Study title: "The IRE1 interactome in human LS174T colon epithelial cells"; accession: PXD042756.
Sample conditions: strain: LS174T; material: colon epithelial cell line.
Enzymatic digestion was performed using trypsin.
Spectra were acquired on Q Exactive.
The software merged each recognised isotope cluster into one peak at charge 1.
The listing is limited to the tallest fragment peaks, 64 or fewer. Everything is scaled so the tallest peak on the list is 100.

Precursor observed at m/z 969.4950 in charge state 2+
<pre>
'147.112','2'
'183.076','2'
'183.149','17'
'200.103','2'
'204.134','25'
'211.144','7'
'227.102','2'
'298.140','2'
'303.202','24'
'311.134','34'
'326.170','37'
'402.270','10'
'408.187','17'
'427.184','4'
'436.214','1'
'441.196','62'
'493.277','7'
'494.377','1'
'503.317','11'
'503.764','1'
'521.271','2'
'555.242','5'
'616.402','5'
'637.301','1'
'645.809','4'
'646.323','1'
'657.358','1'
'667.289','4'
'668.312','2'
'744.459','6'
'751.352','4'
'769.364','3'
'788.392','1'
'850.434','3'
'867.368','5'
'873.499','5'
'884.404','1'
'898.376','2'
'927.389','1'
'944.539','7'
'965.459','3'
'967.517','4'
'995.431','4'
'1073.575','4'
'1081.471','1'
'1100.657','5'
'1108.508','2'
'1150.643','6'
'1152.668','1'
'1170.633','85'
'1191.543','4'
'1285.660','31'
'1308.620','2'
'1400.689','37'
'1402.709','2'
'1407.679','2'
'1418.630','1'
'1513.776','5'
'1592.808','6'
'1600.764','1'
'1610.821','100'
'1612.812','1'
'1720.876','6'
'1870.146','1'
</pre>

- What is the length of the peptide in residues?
  Residues: 18.

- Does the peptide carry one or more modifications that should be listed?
  Modifications to report: none.

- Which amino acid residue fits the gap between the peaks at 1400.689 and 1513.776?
  The match is leucine or isoleucine (L/I): gap 113.087, residue mass 113.084.

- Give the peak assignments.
  y1 147.11, y2 204.13, y3 303.20, y4 402.27, y5 503.32, y6 616.40, y7 744.46, y8 873.50, y9 944.54, y10 1073.58, y11 1170.63, y12 1285.66, y13 1400.69, y14 1513.78, y15 1610.82, b2 200.10, y15-H2O 1592.81, y16-H2O 1720.88, b2-NH3 183.08, b3-NH3 311.13, b4-NH3 408.19, b5-NH3 521.27, b13-NH3 1418.63, int. PL-CO 183.15, int. PL 211.14, int. PE 227.10, int. PEA 298.14, int. PLD 326.17, int. PEAE 427.18, int. PLDD 441.20, int. PEAEQ 555.24, int. PLDDPE 667.29

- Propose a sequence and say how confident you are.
  QAQPLDDPEAEQLTVVGK
ID confidence: near certain, 99%
Other contenders: nothing close

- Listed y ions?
  y1, y2, y3, y4, y5, y6, y7, y8, y9, y10, y11, y12, y13, y14 and y15.